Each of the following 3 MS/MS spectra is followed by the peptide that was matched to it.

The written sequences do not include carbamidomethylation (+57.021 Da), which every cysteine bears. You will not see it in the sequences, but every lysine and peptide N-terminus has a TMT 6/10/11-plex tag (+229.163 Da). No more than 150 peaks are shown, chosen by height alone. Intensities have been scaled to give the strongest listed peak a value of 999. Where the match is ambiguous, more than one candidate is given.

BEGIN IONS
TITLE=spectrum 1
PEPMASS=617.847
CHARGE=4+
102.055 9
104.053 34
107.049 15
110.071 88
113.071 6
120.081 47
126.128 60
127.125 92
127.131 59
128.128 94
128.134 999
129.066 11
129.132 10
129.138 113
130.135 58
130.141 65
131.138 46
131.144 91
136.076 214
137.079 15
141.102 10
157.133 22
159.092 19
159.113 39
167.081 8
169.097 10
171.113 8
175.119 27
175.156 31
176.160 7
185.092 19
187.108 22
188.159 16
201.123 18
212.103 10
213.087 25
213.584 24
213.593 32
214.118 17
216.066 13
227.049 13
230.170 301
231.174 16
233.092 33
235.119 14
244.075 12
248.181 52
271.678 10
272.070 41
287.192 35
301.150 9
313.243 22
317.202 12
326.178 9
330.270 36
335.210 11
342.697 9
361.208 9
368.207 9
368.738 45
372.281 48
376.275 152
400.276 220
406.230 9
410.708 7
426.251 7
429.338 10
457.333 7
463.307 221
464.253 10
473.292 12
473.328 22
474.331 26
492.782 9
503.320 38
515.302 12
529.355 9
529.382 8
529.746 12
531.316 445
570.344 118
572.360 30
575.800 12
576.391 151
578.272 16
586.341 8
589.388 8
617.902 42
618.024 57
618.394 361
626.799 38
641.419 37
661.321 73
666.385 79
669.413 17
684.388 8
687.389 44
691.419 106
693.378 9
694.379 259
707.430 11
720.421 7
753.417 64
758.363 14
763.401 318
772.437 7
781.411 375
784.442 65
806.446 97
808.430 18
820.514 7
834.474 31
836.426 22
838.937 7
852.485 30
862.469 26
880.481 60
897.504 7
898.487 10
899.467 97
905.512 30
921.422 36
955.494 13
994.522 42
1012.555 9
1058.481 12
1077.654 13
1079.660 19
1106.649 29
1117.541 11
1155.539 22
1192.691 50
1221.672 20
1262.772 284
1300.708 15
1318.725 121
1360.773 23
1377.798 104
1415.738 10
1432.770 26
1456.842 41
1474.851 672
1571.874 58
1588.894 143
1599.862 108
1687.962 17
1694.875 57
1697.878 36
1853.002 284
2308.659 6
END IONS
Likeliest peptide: GLMYSVNPN[+0.9840]KVDDLSK (prob. 98%)
Peak labels:
- 104.053: imm M
- 126.128: tag reporter
- 127.125: tag reporter
- 127.131: tag reporter
- 128.128: tag reporter
- 128.134: tag reporter
- 129.132: tag reporter
- 129.138: tag reporter
- 130.135: tag reporter
- 130.141: tag reporter
- 131.138: tag reporter
- 131.144: tag reporter
- 136.076: imm Y
- 137.079: imm Y isotope
- 159.113: int SV-CO
- 169.097: int SV-H2O
- 185.092: int PN[+0.9840]-CO
- 187.108: int SV
- 201.123: int LS
- 212.103: int NP
- 213.087: int PN[+0.9840]
- 214.118: int VN
- 230.170: tag ion
- 231.174: tag ion isotope
- 287.192: b1
- 301.150: int SVN
- 372.281: a2
- 376.275: y1
- 400.276: b2
- 429.338: int KV-CO
- 457.333: int KV
- 463.307: y2
- 473.292: int N[+0.9840]K
- 503.320: a3
- 531.316: b3
- 570.344: int PN[+0.9840]K
- 572.360: int N[+0.9840]KV
- 576.391: y3
- 666.385: a4
- 669.413: int PN[+0.9840]KV
- 684.388: int NPN[+0.9840]K
- 687.389: int N[+0.9840]KVD
- 691.419: y4
- 694.379: b4
- 753.417: a5
- 763.401: b5-H2O
- 781.411: b5
- 784.442: int PN[+0.9840]KVD
- 806.446: y5
- 852.485: a6
- 862.469: b6-H2O
- 880.481: b6
- 899.467: int PN[+0.9840]KVDD
- 905.512: y6
- 994.522: b7
- 1262.772: y7
- 1360.773: y8-NH3
- 1377.798: y8
- 1456.842: y9-H2O
- 1474.851: y9
- 1571.874: y10-NH3
- 1588.894: y10
- 1687.962: y11

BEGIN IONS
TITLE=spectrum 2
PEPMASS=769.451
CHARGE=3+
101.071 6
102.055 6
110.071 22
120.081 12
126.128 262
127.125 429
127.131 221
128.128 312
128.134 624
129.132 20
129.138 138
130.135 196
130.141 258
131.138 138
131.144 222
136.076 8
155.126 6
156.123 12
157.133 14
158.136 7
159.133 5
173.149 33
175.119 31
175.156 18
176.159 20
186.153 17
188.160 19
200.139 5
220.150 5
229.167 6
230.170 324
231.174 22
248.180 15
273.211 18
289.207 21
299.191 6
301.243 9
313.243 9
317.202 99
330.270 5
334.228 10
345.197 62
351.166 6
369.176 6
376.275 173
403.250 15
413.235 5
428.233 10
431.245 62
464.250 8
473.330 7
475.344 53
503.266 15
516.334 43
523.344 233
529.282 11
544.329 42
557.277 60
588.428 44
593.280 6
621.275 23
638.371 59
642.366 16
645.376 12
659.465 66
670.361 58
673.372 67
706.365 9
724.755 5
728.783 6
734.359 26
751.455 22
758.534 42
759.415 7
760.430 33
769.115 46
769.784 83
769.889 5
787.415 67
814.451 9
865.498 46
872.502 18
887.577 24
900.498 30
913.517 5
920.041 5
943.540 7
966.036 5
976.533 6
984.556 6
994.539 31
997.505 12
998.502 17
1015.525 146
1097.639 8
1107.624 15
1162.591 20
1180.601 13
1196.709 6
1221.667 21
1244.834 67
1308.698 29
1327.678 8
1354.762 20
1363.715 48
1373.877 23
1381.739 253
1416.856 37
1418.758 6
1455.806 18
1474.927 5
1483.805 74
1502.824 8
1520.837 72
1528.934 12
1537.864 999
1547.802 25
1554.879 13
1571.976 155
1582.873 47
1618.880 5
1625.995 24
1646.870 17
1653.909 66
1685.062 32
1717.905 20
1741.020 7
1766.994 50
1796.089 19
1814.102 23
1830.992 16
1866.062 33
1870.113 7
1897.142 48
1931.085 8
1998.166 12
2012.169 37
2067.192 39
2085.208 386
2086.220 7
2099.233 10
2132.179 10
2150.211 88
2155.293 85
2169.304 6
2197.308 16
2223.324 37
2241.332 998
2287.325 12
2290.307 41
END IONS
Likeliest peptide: DM[+15.9949]ELPTEKEVALVK at M+1 (prob. 99%)
Peak labels:
- 102.055: imm E
- 126.128: tag reporter
- 127.125: tag reporter
- 127.131: tag reporter
- 128.128: tag reporter
- 128.134: tag reporter
- 129.132: tag reporter
- 129.138: tag reporter
- 130.135: tag reporter
- 130.141: tag reporter
- 131.138: tag reporter
- 131.144: tag reporter
- 230.170: tag ion
- 231.174: tag ion isotope
- 317.202: a1
- 345.197: b1
- 376.275: y1
- 428.233: b2-CH4SO
- 475.344: y2
- 557.277: b3-CH4SO
- 588.428: y3
- 593.280: a3
- 621.275: b3
- 659.465: y4
- 670.361: b4-CH4SO
- 706.365: a4
- 734.359: b4
- 758.534: y5
- 769.115: precursor³⁺
- 887.577: y6
- 997.505: b7-CH4SO
- 998.502: b7-CH4SO isotope
- 1244.834: y7
- 1354.762: b8-CH4SO
- 1373.877: y8
- 1418.758: b8
- 1474.927: y9
- 1483.805: b9-CH4SO
- 1547.802: b9
- 1571.976: y10
- 1582.873: b10-CH4SO
- 1618.880: a10
- 1646.870: b10
- 1653.909: b11-CH4SO
- 1685.062: y11
- 1717.905: b11
- 1766.994: b12-CH4SO
- 1796.089: y12-H2O
- 1814.102: y12
- 1830.992: b12
- 1866.062: b13-CH4SO
- 1897.142: y13-CH4SO

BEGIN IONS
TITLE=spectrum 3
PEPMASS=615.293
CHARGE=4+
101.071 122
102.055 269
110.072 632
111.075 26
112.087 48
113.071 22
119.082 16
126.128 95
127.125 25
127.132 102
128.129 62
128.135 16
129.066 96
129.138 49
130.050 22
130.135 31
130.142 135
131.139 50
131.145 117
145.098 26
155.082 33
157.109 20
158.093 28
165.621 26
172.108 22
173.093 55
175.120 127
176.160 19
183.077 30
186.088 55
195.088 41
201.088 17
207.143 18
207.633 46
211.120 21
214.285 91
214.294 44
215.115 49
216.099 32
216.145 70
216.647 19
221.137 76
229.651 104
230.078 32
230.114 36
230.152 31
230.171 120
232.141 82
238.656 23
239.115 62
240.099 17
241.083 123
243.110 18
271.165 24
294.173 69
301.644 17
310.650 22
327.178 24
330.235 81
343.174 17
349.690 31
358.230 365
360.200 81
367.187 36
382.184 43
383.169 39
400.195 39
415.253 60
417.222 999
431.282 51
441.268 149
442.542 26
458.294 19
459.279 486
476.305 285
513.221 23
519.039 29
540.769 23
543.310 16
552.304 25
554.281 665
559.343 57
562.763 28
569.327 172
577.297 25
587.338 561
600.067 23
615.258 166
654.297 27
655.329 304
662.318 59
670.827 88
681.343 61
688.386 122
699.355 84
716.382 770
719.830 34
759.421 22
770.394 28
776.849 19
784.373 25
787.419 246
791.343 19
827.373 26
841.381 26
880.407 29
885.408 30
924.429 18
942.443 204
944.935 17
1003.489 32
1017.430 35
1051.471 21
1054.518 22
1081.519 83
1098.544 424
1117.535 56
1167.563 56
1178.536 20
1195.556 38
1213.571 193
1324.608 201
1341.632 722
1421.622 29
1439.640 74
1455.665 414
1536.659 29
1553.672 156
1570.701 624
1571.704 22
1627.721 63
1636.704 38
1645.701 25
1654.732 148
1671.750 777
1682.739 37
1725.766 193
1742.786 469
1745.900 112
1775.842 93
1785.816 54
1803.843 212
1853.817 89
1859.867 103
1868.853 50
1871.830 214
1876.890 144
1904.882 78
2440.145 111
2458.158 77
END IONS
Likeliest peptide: QTQEATNDQN[+0.9840]RGTETHGQGR (prob. 99%)
Peak labels:
- 101.071: imm Q
- 102.055: imm E
- 110.072: imm H
- 111.075: imm H isotope
- 112.087: imm R-NH3
- 126.128: tag reporter
- 127.125: tag reporter
- 127.132: tag reporter
- 128.129: tag reporter
- 128.135: tag reporter
- 129.138: tag reporter
- 130.135: tag reporter
- 130.142: tag reporter
- 131.139: tag reporter
- 131.145: tag reporter
- 145.098: int AT-CO
- 155.082: int AT-H2O
- 157.109: y1-H2O
- 158.093: y1-NH3
- 173.093: int AT
- 175.120: y1
- 183.077: int EA-H2O
- 186.088: int GQ
- 195.088: int HG
- 201.088: int EA
- 211.120: int TH-CO
- 215.115: y2-NH3
- 216.099: int TN
- 230.078: int ND
- 230.114: int TQ
- 230.171: tag ion
- 232.141: y2
- 239.115: int TH
- 243.110: int GQG
- 330.235: a1
- 343.174: y3-NH3
- 358.230: b1
- 360.200: y3
- 400.195: y4-NH3
- 417.222: y4
- 431.282: a2
- 441.268: b2-H2O
- 459.279: b2
- 540.769: y10-H2O²⁺
- 554.281: y5
- 559.343: a3
- 569.327: b3-H2O
- 587.338: b3
- 655.329: y6
- 662.318: y12-H2O²⁺
- 688.386: a4
- 699.355: b4-NH3
- 716.382: b4
- 719.830: y13-H2O²⁺
- 759.421: a5
- 770.394: b5-NH3
- 776.849: y14-H2O²⁺
- 784.373: y7
- 787.419: b5
- 827.373: y15-H2O²⁺
- 924.429: y9-H2O
- 942.443: y9
- 1081.519: y10-NH3
- 1098.544: y10
- 1117.535: b8
- 1195.556: y11-H2O
- 1213.571: y11
- 1324.608: y12-NH3
- 1341.632: y12
- 1439.640: y13-NH3
- 1553.672: y14-NH3
- 1570.701: y14
- 1571.704: y14 isotope
- 1654.732: y15-NH3
- 1671.750: y15
- 1725.766: y16-NH3
- 1742.786: y16
- 1775.842: a14
- 1785.816: b14-H2O
- 1803.843: b14
- 1853.817: y17-H2O
- 1871.830: y17
- 1876.890: a15
- 1904.882: b15
- 2458.158: precursor

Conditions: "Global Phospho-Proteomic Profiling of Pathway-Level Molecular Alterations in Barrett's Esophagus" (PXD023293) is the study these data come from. Sampled organism(s): Homo sapiens. The proteins were cleaved with trypsin. Mass spectrometer used: Q Exactive HF-X. Where isotope peaks gave a fragment's charge, it was converted to its singly charged m/z.